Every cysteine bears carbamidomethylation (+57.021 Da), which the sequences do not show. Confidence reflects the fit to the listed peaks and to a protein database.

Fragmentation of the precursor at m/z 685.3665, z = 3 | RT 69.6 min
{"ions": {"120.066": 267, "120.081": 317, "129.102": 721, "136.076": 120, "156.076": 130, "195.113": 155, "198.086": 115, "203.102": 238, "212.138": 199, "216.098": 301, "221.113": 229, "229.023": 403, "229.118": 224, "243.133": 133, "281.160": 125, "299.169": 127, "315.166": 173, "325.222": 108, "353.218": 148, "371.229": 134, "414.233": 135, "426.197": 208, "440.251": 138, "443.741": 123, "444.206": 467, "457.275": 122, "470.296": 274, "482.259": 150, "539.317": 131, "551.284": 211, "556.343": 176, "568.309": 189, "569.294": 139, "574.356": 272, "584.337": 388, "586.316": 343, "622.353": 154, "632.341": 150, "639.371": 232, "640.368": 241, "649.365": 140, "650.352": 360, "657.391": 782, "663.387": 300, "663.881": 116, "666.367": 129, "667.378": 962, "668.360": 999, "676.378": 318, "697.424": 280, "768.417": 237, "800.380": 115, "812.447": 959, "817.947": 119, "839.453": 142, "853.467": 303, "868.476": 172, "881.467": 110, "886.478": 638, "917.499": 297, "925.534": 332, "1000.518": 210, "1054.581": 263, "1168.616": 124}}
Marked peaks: 120.066 [y(1) +T], 221.113 [y(2) +T], 886.478 [y(8)], 443.741 [y(8)^2], 1000.518 [y(9) +N], 414.233 [b(4)], 584.337 [b(6) +GL], 697.424 [b(7) +I], 812.447 [b(8) +D], 925.534 [b(9) +I], 1054.581 [b(10) +E], 1168.616 [b(11) +N], 768.417 [b(14)^2 +PNR], 817.947 [b(15)^2 +V], 853.467 [b(16)^2 +A], 917.499 [b(17)^2 +Q], 203.102 [y(2)-H2O], 556.343 [a(6)], 299.169 [int(VAQ)], 666.367 [int(PNRVAQ)]
Peptide matches:
1) KGVEGLIDIENPNRVAQTT [secure, 99%]
Modified residues: none | Precursor mass error: -1.3 ppm | Bond coverage: 12 of 18 | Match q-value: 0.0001 | Protein match: 28 kDa heat- and acid-stable phosphoprotein (PDAP1, Q13442) | Position in protein: 75-93 | Taxon: Homo sapiens | Stretches of unproven order: K1-E4, G5-L6, P12-R14

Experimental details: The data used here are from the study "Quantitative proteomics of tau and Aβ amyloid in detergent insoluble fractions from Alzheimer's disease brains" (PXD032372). Source organism: Homo sapiens. Sample details: material: frontal cortex; clinical group: Alzheimer's disease. Proteins were cut into peptides with Lys-N. Instrument: Orbitrap Eclipse; fragmentation: HCD.